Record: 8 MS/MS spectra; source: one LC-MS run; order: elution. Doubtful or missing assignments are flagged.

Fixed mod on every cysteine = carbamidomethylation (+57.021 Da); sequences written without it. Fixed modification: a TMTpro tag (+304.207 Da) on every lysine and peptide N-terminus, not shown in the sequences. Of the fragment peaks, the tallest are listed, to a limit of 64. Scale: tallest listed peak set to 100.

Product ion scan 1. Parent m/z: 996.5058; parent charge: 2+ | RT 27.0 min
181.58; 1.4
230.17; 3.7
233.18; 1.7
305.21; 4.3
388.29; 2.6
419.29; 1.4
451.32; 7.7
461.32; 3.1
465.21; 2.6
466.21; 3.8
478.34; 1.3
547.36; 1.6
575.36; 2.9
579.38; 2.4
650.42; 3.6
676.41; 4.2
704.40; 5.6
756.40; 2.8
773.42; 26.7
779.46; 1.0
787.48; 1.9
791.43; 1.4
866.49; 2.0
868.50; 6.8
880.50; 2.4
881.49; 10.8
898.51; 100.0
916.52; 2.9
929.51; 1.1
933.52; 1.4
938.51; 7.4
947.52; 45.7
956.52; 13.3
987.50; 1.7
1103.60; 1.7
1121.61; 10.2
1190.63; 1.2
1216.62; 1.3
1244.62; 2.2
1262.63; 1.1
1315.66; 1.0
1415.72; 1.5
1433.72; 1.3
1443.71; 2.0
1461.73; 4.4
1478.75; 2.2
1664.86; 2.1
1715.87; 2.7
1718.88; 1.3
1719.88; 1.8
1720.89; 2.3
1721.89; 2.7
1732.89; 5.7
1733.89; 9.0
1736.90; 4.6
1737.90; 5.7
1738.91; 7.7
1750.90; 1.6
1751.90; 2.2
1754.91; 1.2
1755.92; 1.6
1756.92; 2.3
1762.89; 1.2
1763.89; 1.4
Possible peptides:
1) RNES(+79.97)PGTSEAQK, 0.95
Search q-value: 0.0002 | Order not shown by the fragments: P5-T7
Peak labels:
181.58; 1.4 <n/a>
230.17; 3.7 <n/a>
233.18; 1.7 <n/a>
305.21; 4.3 <intact tag>
388.29; 2.6 <n/a>
419.29; 1.4 <n/a>
451.32; 7.7 <y1>
461.32; 3.1 <b1>
465.21; 2.6 <n/a>
466.21; 3.8 <n/a>
478.34; 1.3 <n/a>
547.36; 1.6 <a2>
575.36; 2.9 <b2>
579.38; 2.4 <y2>
650.42; 3.6 <y3>
676.41; 4.2 <a3>
704.40; 5.6 <b3>
756.40; 2.8 <n/a>
773.42; 26.7 <b4-H3PO4>
779.46; 1.0 <y4>
787.48; 1.9 <n/a>
791.43; 1.4 <n/a>
866.49; 2.0 <y5>
868.50; 6.8 <n/a>
880.50; 2.4 <n/a>
881.49; 10.8 <n/a>
898.51; 100.0 <n/a>
916.52; 2.9 <n/a>
929.51; 1.1 <n/a>
933.52; 1.4 <n/a>
938.51; 7.4 <n/a>
947.52; 45.7 <parent-H3PO4²⁺>
956.52; 13.3 <n/a>
987.50; 1.7 <parent-H2O²⁺>
1103.60; 1.7 <y8-H2O>
1121.61; 10.2 <y8>
1190.63; 1.2 <y9-H3PO4>
1216.62; 1.3 <n/a>
1244.62; 2.2 <b9-H3PO4>
1262.63; 1.1 <n/a>
1315.66; 1.0 <b10-H3PO4>
1415.72; 1.5 <n/a>
1433.72; 1.3 <y11-H3PO4>
1443.71; 2.0 <b11-H3PO4>
1461.73; 4.4 <n/a>
1478.75; 2.2 <n/a>
1664.86; 2.1 <n/a>
1715.87; 2.7 <n/a>
1718.88; 1.3 <n/a>
1719.88; 1.8 <n/a>
1720.89; 2.3 <n/a>
1721.89; 2.7 <n/a>
1732.89; 5.7 <n/a>
1733.89; 9.0 <n/a>
1736.90; 4.6 <n/a>
1737.90; 5.7 <n/a>
1738.91; 7.7 <n/a>
1750.90; 1.6 <n/a>
1751.90; 2.2 <n/a>
1754.91; 1.2 <n/a>
1755.92; 1.6 <n/a>
1756.92; 2.3 <n/a>
1762.89; 1.2 <n/a>
1763.89; 1.4 <n/a>

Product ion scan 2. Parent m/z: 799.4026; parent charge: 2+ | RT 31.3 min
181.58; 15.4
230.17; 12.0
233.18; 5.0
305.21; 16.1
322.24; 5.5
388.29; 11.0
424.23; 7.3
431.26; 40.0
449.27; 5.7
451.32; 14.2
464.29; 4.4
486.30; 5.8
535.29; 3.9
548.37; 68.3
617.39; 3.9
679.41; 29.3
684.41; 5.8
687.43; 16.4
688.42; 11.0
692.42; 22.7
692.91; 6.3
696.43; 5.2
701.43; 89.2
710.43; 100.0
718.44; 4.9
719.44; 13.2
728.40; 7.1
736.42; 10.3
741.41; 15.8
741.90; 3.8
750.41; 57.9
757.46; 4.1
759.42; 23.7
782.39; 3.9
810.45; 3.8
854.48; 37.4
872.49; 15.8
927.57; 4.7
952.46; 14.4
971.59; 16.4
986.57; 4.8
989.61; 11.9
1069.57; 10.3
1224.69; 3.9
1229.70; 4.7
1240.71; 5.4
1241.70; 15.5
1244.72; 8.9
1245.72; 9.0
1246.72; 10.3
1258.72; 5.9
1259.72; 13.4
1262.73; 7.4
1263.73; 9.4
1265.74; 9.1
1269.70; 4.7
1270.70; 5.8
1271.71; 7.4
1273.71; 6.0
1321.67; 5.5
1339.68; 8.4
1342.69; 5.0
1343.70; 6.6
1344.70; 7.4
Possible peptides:
1) GS(+79.97)PRTS(+79.97)PK, 0.95
Order not shown by the fragments: G1-S2, P3-R4, T5-S6
Peak labels:
181.58; 15.4 <n/a>
230.17; 12.0 <n/a>
233.18; 5.0 <n/a>
305.21; 16.1 <intact tag>
322.24; 5.5 <n/a>
388.29; 11.0 <n/a>
424.23; 7.3 <n/a>
431.26; 40.0 <b2-H3PO4>
449.27; 5.7 <n/a>
451.32; 14.2 <y1>
464.29; 4.4 <n/a>
486.30; 5.8 <y6-H3PO4²⁺>
535.29; 3.9 <y6²⁺>
548.37; 68.3 <y2>
617.39; 3.9 <y3-H3PO4>
679.41; 29.3 <n/a>
684.41; 5.8 <b4-H3PO4>
687.43; 16.4 <n/a>
688.42; 11.0 <n/a>
692.42; 22.7 <n/a>
692.91; 6.3 <n/a>
696.43; 5.2 <n/a>
701.43; 89.2 <n/a>
710.43; 100.0 <n/a>
718.44; 4.9 <y4-H3PO4>
719.44; 13.2 <n/a>
728.40; 7.1 <n/a>
736.42; 10.3 <n/a>
741.41; 15.8 <n/a>
741.90; 3.8 <n/a>
750.41; 57.9 <parent-H3PO4²⁺>
757.46; 4.1 <n/a>
759.42; 23.7 <n/a>
782.39; 3.9 <b4>
810.45; 3.8 <n/a>
854.48; 37.4 <n/a>
872.49; 15.8 <n/a>
927.57; 4.7 <n/a>
952.46; 14.4 <b6-H3PO4>
971.59; 16.4 <y6-H3PO4>
986.57; 4.8 <n/a>
989.61; 11.9 <n/a>
1069.57; 10.3 <y6>
1224.69; 3.9 <n/a>
1229.70; 4.7 <n/a>
1240.71; 5.4 <n/a>
1241.70; 15.5 <n/a>
1244.72; 8.9 <n/a>
1245.72; 9.0 <n/a>
1246.72; 10.3 <n/a>
1258.72; 5.9 <n/a>
1259.72; 13.4 <n/a>
1262.73; 7.4 <n/a>
1263.73; 9.4 <n/a>
1265.74; 9.1 <n/a>
1269.70; 4.7 <n/a>
1270.70; 5.8 <n/a>
1271.71; 7.4 <n/a>
1273.71; 6.0 <n/a>
1321.67; 5.5 <n/a>
1339.68; 8.4 <n/a>
1342.69; 5.0 <n/a>
1343.70; 6.6 <n/a>
1344.70; 7.4 <n/a>

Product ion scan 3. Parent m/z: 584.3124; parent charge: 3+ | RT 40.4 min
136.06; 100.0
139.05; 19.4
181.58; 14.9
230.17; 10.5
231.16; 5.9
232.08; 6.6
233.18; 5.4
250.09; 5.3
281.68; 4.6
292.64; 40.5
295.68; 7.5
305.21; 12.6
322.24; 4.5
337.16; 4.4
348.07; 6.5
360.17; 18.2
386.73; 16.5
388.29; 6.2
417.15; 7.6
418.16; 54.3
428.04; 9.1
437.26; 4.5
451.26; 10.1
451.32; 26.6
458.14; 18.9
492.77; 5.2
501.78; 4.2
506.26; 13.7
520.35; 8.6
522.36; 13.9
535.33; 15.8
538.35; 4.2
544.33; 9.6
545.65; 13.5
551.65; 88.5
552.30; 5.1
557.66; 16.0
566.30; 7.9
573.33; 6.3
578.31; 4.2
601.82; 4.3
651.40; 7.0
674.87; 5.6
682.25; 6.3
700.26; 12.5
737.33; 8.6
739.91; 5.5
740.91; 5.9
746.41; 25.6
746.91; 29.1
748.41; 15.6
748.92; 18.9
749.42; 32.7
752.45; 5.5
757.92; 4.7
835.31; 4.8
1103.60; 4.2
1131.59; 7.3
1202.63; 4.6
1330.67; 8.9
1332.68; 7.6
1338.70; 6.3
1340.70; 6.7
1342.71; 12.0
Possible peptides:
1) REIS(+79.97)ETEAK, 0.99
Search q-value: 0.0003 | Order not shown by the fragments: I3-E5
Peak labels:
136.06; 100.0 <n/a>
139.05; 19.4 <n/a>
181.58; 14.9 <n/a>
230.17; 10.5 <n/a>
231.16; 5.9 <b1²⁺>
232.08; 6.6 <n/a>
233.18; 5.4 <n/a>
250.09; 5.3 <n/a>
281.68; 4.6 <n/a>
292.64; 40.5 <n/a>
295.68; 7.5 <b2²⁺>
305.21; 12.6 <intact tag>
322.24; 4.5 <n/a>
337.16; 4.4 <n/a>
348.07; 6.5 <n/a>
360.17; 18.2 <n/a>
386.73; 16.5 <b4-H3PO4²⁺>
388.29; 6.2 <n/a>
417.15; 7.6 <n/a>
418.16; 54.3 <n/a>
428.04; 9.1 <n/a>
437.26; 4.5 <n/a>
451.26; 10.1 <b5-H3PO4²⁺>
451.32; 26.6 <y1>
458.14; 18.9 <n/a>
492.77; 5.2 <n/a>
501.78; 4.2 <b6-H3PO4²⁺>
506.26; 13.7 <n/a>
520.35; 8.6 <n/a>
522.36; 13.9 <y2>
535.33; 15.8 <n/a>
538.35; 4.2 <n/a>
544.33; 9.6 <n/a>
545.65; 13.5 <n/a>
551.65; 88.5 <parent-H3PO4³⁺>
552.30; 5.1 <n/a>
557.66; 16.0 <n/a>
566.30; 7.9 <b7-H3PO4²⁺>
573.33; 6.3 <b2-NH3>
578.31; 4.2 <parent-H2O³⁺>
601.82; 4.3 <b8-H3PO4²⁺>
651.40; 7.0 <y3>
674.87; 5.6 <n/a>
682.25; 6.3 <n/a>
700.26; 12.5 <n/a>
737.33; 8.6 <n/a>
739.91; 5.5 <n/a>
740.91; 5.9 <n/a>
746.41; 25.6 <n/a>
746.91; 29.1 <n/a>
748.41; 15.6 <n/a>
748.92; 18.9 <n/a>
749.42; 32.7 <n/a>
752.45; 5.5 <y4>
757.92; 4.7 <n/a>
835.31; 4.8 <n/a>
1103.60; 4.2 <n/a>
1131.59; 7.3 <b7-H3PO4>
1202.63; 4.6 <b8-H3PO4>
1330.67; 8.9 <n/a>
1332.68; 7.6 <n/a>
1338.70; 6.3 <n/a>
1340.70; 6.7 <n/a>
1342.71; 12.0 <n/a>

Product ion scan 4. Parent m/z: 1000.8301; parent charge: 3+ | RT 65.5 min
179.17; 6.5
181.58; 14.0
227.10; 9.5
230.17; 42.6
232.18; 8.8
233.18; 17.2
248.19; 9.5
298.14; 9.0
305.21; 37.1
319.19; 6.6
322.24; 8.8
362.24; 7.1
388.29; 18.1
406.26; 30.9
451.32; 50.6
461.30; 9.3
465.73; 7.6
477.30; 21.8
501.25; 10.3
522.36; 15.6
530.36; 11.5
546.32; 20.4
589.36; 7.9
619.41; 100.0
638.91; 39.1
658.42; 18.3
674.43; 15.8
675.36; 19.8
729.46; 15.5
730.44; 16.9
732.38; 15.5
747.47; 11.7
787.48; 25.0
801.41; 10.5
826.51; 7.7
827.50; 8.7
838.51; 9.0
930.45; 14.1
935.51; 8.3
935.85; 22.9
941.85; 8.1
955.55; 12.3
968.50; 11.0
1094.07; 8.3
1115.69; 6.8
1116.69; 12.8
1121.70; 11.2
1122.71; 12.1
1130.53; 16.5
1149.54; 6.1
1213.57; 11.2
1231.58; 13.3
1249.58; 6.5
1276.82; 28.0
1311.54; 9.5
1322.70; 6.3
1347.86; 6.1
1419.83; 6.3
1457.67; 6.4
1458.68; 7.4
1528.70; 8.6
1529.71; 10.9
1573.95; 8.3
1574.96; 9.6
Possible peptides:
1) TAS(+79.97)EGSEAET(+79.97)PEAPKQPAK, 0.60
2) TAS(+79.97)EGS(+79.97)EAETPEAPKQPAK, 0.35
These differ only in where the modification sits.
Peak labels, assuming the first:
179.17; 6.5 <n/a>
181.58; 14.0 <n/a>
227.10; 9.5 <PE internal>
230.17; 42.6 <n/a>
232.18; 8.8 <n/a>
233.18; 17.2 <n/a>
248.19; 9.5 <n/a>
298.14; 9.0 <PEA internal>
305.21; 37.1 <intact tag>
319.19; 6.6 <n/a>
322.24; 8.8 <n/a>
362.24; 7.1 <n/a>
388.29; 18.1 <n/a>
406.26; 30.9 <b1>
451.32; 50.6 <y1>
461.30; 9.3 <n/a>
465.73; 7.6 <n/a>
477.30; 21.8 <b2>
501.25; 10.3 <n/a>
522.36; 15.6 <y2>
530.36; 11.5 <PK internal>
546.32; 20.4 <b3-H3PO4>
589.36; 7.9 <n/a>
619.41; 100.0 <y3>
638.91; 39.1 <y6²⁺>
658.42; 18.3 <PKQ internal>
674.43; 15.8 <y7²⁺>
675.36; 19.8 <b4-H3PO4>
729.46; 15.5 <y4-H2O>
730.44; 16.9 <y4-NH3>
732.38; 15.5 <b5-H3PO4>
747.47; 11.7 <y4>
787.48; 25.0 <y9²⁺>
801.41; 10.5 <n/a>
826.51; 7.7 <PKQPA internal>
827.50; 8.7 <PEAPK internal>
838.51; 9.0 <n/a>
930.45; 14.1 <n/a>
935.51; 8.3 <n/a>
935.85; 22.9 <n/a>
941.85; 8.1 <n/a>
955.55; 12.3 <PEAPKQ internal>
968.50; 11.0 <n/a>
1094.07; 8.3 <n/a>
1115.69; 6.8 <n/a>
1116.69; 12.8 <n/a>
1121.70; 11.2 <n/a>
1122.71; 12.1 <n/a>
1130.53; 16.5 <n/a>
1149.54; 6.1 <n/a>
1213.57; 11.2 <n/a>
1231.58; 13.3 <n/a>
1249.58; 6.5 <n/a>
1276.82; 28.0 <y6>
1311.54; 9.5 <n/a>
1322.70; 6.3 <n/a>
1347.86; 6.1 <y7>
1419.83; 6.3 <n/a>
1457.67; 6.4 <n/a>
1458.68; 7.4 <n/a>
1528.70; 8.6 <n/a>
1529.71; 10.9 <n/a>
1573.95; 8.3 <y9>
1574.96; 9.6 <y9 13C>

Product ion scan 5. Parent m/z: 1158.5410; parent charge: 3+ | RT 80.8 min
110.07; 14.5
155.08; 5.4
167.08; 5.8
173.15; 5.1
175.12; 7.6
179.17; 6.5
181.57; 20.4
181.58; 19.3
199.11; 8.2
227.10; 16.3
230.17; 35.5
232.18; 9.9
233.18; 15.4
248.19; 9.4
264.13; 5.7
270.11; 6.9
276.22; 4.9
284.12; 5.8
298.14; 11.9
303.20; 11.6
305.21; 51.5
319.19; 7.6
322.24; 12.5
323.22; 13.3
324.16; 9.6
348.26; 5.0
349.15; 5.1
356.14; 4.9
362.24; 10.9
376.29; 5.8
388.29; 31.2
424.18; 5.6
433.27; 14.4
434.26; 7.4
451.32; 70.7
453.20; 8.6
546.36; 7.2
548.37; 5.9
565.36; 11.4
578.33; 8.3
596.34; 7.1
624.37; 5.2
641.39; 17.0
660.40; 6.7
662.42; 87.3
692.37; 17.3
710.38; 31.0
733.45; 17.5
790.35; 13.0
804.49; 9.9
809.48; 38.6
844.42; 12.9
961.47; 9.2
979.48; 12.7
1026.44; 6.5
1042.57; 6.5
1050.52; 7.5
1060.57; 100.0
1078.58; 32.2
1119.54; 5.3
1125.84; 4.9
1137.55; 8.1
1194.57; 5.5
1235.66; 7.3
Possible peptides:
1) GSFNPGDASGPEAAGS(+79.97)PPEEGGTSEAAPNK, 0.90
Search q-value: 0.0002 | Order not shown by the fragments: S2-F3, P5-D7, P11-S16, P17-E20, G21-E25
Peak labels:
110.07; 14.5 <n/a>
155.08; 5.4 <n/a>
167.08; 5.8 <n/a>
173.15; 5.1 <n/a>
175.12; 7.6 <n/a>
179.17; 6.5 <n/a>
181.57; 20.4 <n/a>
181.58; 19.3 <n/a>
199.11; 8.2 <n/a>
227.10; 16.3 <n/a>
230.17; 35.5 <n/a>
232.18; 9.9 <n/a>
233.18; 15.4 <n/a>
248.19; 9.4 <n/a>
264.13; 5.7 <n/a>
270.11; 6.9 <PGD internal>
276.22; 4.9 <n/a>
284.12; 5.8 <GPE internal>
298.14; 11.9 <PEA internal>
303.20; 11.6 <n/a>
305.21; 51.5 <intact tag>
319.19; 7.6 <n/a>
322.24; 12.5 <n/a>
323.22; 13.3 <n/a>
324.16; 9.6 <PPE internal>
348.26; 5.0 <n/a>
349.15; 5.1 <SFN internal>
356.14; 4.9 <PEE internal>
362.24; 10.9 <b1>
376.29; 5.8 <n/a>
388.29; 31.2 <n/a>
424.18; 5.6 <n/a>
433.27; 14.4 <n/a>
434.26; 7.4 <n/a>
451.32; 70.7 <y1>
453.20; 8.6 <PPEE internal>
546.36; 7.2 <n/a>
548.37; 5.9 <n/a>
565.36; 11.4 <y2>
578.33; 8.3 <b3-H2O>
596.34; 7.1 <b3>
624.37; 5.2 <n/a>
641.39; 17.0 <n/a>
660.40; 6.7 <n/a>
662.42; 87.3 <y3>
692.37; 17.3 <b4-H2O>
710.38; 31.0 <b4>
733.45; 17.5 <y4>
790.35; 13.0 <n/a>
804.49; 9.9 <y5>
809.48; 38.6 <n/a>
844.42; 12.9 <y14²⁺>
961.47; 9.2 <b7-H2O>
979.48; 12.7 <b7>
1026.44; 6.5 <n/a>
1042.57; 6.5 <n/a>
1050.52; 7.5 <b8>
1060.57; 100.0 <n/a>
1078.58; 32.2 <n/a>
1119.54; 5.3 <b9-H2O>
1125.84; 4.9 <n/a>
1137.55; 8.1 <b9>
1194.57; 5.5 <b10>
1235.66; 7.3 <y10>

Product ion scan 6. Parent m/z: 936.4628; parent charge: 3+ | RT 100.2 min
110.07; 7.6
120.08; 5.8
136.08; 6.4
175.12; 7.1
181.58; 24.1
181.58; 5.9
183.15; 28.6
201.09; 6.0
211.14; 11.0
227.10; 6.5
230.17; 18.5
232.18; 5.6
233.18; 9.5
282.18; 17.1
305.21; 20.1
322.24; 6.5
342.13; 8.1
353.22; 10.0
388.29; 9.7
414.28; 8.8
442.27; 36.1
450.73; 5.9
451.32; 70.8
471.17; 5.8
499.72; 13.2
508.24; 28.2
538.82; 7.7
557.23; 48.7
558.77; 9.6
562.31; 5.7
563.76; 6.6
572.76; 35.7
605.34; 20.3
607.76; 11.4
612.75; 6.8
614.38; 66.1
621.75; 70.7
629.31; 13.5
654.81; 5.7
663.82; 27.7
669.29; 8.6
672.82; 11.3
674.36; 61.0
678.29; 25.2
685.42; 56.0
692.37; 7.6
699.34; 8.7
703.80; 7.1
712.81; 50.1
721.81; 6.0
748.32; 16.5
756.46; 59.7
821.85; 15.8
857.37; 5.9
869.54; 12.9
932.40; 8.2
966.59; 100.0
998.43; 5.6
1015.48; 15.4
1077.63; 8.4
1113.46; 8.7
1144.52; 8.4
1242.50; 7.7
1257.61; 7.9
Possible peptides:
1) HYS(+79.97)PEDELSAEAQPIAAYK, 0.99
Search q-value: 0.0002 | Order not shown by the fragments: S3-E5, A10-E11
Peak labels:
110.07; 7.6 <imm(H)>
120.08; 5.8 <n/a>
136.08; 6.4 <imm(Y)>
175.12; 7.1 <n/a>
181.58; 24.1 <n/a>
181.58; 5.9 <n/a>
183.15; 28.6 <PI-CO internal>
201.09; 6.0 <AE internal>
211.14; 11.0 <PI internal>
227.10; 6.5 <PE internal>
230.17; 18.5 <n/a>
232.18; 5.6 <n/a>
233.18; 9.5 <n/a>
282.18; 17.1 <PIA internal>
305.21; 20.1 <intact tag>
322.24; 6.5 <n/a>
342.13; 8.1 <PED internal>
353.22; 10.0 <PIAA internal>
388.29; 9.7 <n/a>
414.28; 8.8 <a1>
442.27; 36.1 <b1>
450.73; 5.9 <b5-H3PO4²⁺>
451.32; 70.8 <y1>
471.17; 5.8 <PEDE internal>
499.72; 13.2 <b5²⁺>
508.24; 28.2 <b6-H3PO4²⁺>
538.82; 7.7 <n/a>
557.23; 48.7 <b6²⁺>
558.77; 9.6 <n/a>
562.31; 5.7 <n/a>
563.76; 6.6 <n/a>
572.76; 35.7 <b7-H3PO4²⁺>
605.34; 20.3 <b2>
607.76; 11.4 <n/a>
612.75; 6.8 <b7-H2O²⁺>
614.38; 66.1 <y2>
621.75; 70.7 <b7²⁺>
629.31; 13.5 <b8-H3PO4²⁺>
654.81; 5.7 <n/a>
663.82; 27.7 <n/a>
669.29; 8.6 <b8-H2O²⁺>
672.82; 11.3 <b9-H3PO4²⁺>
674.36; 61.0 <b3-H3PO4>
678.29; 25.2 <b8²⁺>
685.42; 56.0 <y3>
692.37; 7.6 <n/a>
699.34; 8.7 <n/a>
703.80; 7.1 <n/a>
712.81; 50.1 <b9-H2O²⁺>
721.81; 6.0 <b9²⁺>
748.32; 16.5 <b10-H2O²⁺>
756.46; 59.7 <y4>
821.85; 15.8 <b11²⁺>
857.37; 5.9 <b12²⁺>
869.54; 12.9 <y5>
932.40; 8.2 <n/a>
966.59; 100.0 <y6>
998.43; 5.6 <b5>
1015.48; 15.4 <b6-H3PO4>
1077.63; 8.4 <y7-NH3>
1113.46; 8.7 <b6>
1144.52; 8.4 <b7-H3PO4>
1242.50; 7.7 <b7>
1257.61; 7.9 <b8-H3PO4>

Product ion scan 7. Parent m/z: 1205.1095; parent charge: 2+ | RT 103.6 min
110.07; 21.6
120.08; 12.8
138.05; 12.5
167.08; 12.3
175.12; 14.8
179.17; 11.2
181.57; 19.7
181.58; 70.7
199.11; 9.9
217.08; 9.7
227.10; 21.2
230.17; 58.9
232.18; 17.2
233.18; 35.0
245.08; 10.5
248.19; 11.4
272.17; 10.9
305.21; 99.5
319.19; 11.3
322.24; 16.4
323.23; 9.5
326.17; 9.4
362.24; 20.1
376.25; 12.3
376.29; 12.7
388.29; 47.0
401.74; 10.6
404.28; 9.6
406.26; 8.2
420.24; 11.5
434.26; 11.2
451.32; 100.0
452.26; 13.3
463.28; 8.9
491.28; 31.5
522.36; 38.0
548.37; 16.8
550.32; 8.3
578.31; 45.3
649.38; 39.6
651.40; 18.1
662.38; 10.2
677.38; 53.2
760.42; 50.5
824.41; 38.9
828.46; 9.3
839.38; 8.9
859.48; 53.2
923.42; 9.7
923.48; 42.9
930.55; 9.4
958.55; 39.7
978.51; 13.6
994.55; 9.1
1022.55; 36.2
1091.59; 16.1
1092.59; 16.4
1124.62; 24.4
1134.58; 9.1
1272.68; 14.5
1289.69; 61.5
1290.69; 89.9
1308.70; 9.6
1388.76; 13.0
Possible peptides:
1) GESVM(+15.99)VVPTLS(+79.97)EEEAK, 0.98
Order not shown by the fragments: P8-E13
Peak labels:
110.07; 21.6 <n/a>
120.08; 12.8 <n/a>
138.05; 12.5 <n/a>
167.08; 12.3 <n/a>
175.12; 14.8 <n/a>
179.17; 11.2 <n/a>
181.57; 19.7 <n/a>
181.58; 70.7 <n/a>
199.11; 9.9 <n/a>
217.08; 9.7 <n/a>
227.10; 21.2 <n/a>
230.17; 58.9 <n/a>
232.18; 17.2 <n/a>
233.18; 35.0 <n/a>
245.08; 10.5 <n/a>
248.19; 11.4 <n/a>
272.17; 10.9 <n/a>
305.21; 99.5 <intact tag>
319.19; 11.3 <n/a>
322.24; 16.4 <n/a>
323.23; 9.5 <n/a>
326.17; 9.4 <n/a>
362.24; 20.1 <b1>
376.25; 12.3 <n/a>
376.29; 12.7 <n/a>
388.29; 47.0 <n/a>
401.74; 10.6 <n/a>
404.28; 9.6 <n/a>
406.26; 8.2 <n/a>
420.24; 11.5 <n/a>
434.26; 11.2 <n/a>
451.32; 100.0 <y1>
452.26; 13.3 <n/a>
463.28; 8.9 <a2>
491.28; 31.5 <b2>
522.36; 38.0 <y2>
548.37; 16.8 <n/a>
550.32; 8.3 <a3>
578.31; 45.3 <b3>
649.38; 39.6 <a4>
651.40; 18.1 <y3>
662.38; 10.2 <n/a>
677.38; 53.2 <b4>
760.42; 50.5 <b5-CH4SO>
824.41; 38.9 <b5>
828.46; 9.3 <n/a>
839.38; 8.9 <n/a>
859.48; 53.2 <b6-CH4SO>
923.42; 9.7 <n/a>
923.48; 42.9 <b6>
930.55; 9.4 <n/a>
958.55; 39.7 <b7-CH4SO>
978.51; 13.6 <y6-H3PO4>
994.55; 9.1 <a7>
1022.55; 36.2 <b7>
1091.59; 16.1 <y7-H3PO4>
1092.59; 16.4 <y7-H3PO4 13C>
1124.62; 24.4 <n/a>
1134.58; 9.1 <n/a>
1272.68; 14.5 <n/a>
1289.69; 61.5 <y9-H3PO4>
1290.69; 89.9 <y9-H3PO4 13C>
1308.70; 9.6 <n/a>
1388.76; 13.0 <y10-H3PO4>

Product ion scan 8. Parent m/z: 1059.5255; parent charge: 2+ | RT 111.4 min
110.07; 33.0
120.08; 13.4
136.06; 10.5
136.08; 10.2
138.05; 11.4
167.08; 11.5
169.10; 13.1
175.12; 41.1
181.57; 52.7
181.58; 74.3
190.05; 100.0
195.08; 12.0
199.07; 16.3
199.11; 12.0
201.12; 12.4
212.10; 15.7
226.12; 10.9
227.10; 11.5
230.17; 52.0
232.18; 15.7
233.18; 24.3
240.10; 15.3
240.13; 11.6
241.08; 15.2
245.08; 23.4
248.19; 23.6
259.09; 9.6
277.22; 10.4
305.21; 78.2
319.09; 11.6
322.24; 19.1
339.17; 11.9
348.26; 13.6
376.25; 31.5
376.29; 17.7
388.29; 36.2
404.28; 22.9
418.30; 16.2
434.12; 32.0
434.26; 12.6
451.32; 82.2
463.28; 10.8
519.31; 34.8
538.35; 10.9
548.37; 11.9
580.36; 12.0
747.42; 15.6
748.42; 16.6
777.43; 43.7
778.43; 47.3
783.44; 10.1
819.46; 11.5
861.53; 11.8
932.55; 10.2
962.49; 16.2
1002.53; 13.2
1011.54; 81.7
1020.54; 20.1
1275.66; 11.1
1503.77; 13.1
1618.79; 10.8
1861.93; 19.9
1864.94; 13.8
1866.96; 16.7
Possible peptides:
1) VDVEALENS(+79.97)PGATYIR, 0.90
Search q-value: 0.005 | Order not shown by the fragments: V3-E4, A5-S9, P10-I15
Peak labels:
110.07; 33.0 <n/a>
120.08; 13.4 <n/a>
136.06; 10.5 <n/a>
136.08; 10.2 <imm(Y)>
138.05; 11.4 <n/a>
167.08; 11.5 <n/a>
169.10; 13.1 <n/a>
175.12; 41.1 <y1>
181.57; 52.7 <n/a>
181.58; 74.3 <n/a>
190.05; 100.0 <n/a>
195.08; 12.0 <n/a>
199.07; 16.3 <n/a>
199.11; 12.0 <n/a>
201.12; 12.4 <n/a>
212.10; 15.7 <n/a>
226.12; 10.9 <n/a>
227.10; 11.5 <n/a>
230.17; 52.0 <n/a>
232.18; 15.7 <n/a>
233.18; 24.3 <n/a>
240.10; 15.3 <n/a>
240.13; 11.6 <n/a>
241.08; 15.2 <n/a>
245.08; 23.4 <n/a>
248.19; 23.6 <n/a>
259.09; 9.6 <n/a>
277.22; 10.4 <n/a>
305.21; 78.2 <intact tag>
319.09; 11.6 <n/a>
322.24; 19.1 <n/a>
339.17; 11.9 <n/a>
348.26; 13.6 <n/a>
376.25; 31.5 <n/a>
376.29; 17.7 <a1>
388.29; 36.2 <n/a>
404.28; 22.9 <b1>
418.30; 16.2 <n/a>
434.12; 32.0 <n/a>
434.26; 12.6 <n/a>
451.32; 82.2 <n/a>
463.28; 10.8 <n/a>
519.31; 34.8 <b2>
538.35; 10.9 <n/a>
548.37; 11.9 <n/a>
580.36; 12.0 <n/a>
747.42; 15.6 <b4>
748.42; 16.6 <n/a>
777.43; 43.7 <y7>
778.43; 47.3 <n/a>
783.44; 10.1 <n/a>
819.46; 11.5 <n/a>
861.53; 11.8 <n/a>
932.55; 10.2 <n/a>
962.49; 16.2 <n/a>
1002.53; 13.2 <n/a>
1011.54; 81.7 <n/a>
1020.54; 20.1 <n/a>
1275.66; 11.1 <n/a>
1503.77; 13.1 <n/a>
1618.79; 10.8 <n/a>
1861.93; 19.9 <n/a>
1864.94; 13.8 <n/a>
1866.96; 16.7 <n/a>

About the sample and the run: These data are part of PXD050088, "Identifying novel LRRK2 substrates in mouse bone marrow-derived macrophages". Sampled organism(s): Mus musculus. The study asks how the Parkinson's disease-linked LRRK2 G2019S variant, and a kinase-dead D1994A mutant, change LRRK2 substrate phosphorylation in mouse bone marrow-derived macrophages after lysosomal damage. Wild-type and mutant macrophages, untreated or treated with LLOMe, were compared by TMTpro 16-plex proteomics and phosphoproteomics with four replicates per condition. Sample conditions: material: bone marrow-derived macrophages. For digestion, trypsin was used. Mass spectrometer Orbitrap Eclipse, fragmentation HCD.